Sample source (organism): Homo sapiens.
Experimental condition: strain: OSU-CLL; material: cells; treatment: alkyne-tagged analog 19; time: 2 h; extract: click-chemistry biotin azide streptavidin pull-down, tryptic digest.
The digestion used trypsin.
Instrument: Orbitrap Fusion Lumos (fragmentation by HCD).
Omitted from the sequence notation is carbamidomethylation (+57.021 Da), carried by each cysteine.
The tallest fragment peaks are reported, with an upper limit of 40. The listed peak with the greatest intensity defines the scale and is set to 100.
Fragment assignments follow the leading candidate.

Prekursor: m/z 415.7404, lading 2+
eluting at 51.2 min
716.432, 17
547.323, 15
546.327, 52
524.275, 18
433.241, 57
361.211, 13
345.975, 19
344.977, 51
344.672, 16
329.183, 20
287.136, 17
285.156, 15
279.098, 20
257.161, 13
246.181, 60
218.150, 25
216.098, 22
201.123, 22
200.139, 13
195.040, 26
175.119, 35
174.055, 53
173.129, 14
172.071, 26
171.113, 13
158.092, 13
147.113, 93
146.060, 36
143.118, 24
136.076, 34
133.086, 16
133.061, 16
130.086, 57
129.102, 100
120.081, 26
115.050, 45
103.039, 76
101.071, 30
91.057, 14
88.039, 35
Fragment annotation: y1-H2O = 129.102, y1 = 147.113, y4 = 433.241, y1-NH3 = 130.086, y5 = 546.327, b1 = 115.050, Q immonium = 101.071, b2 = 172.071, y2 = 218.150, y2-NH3 = 201.123, y3-NH3 = 329.183, internal-SQA = 287.136, y7 = 716.432, b3 = 285.156, a3 = 257.161, y2-H2O = 200.139
Matches: {"[+43.0058]-AGLLSQAK": "good, 90%"}
Calculated mass: 829.4658 Da
Precursor mass error: +0.6 ppm
Explained intensity: 48%
Protein: Exosome complex component MTR3 (EXOSC6, Q5RKV6)
Protein positions: 43-50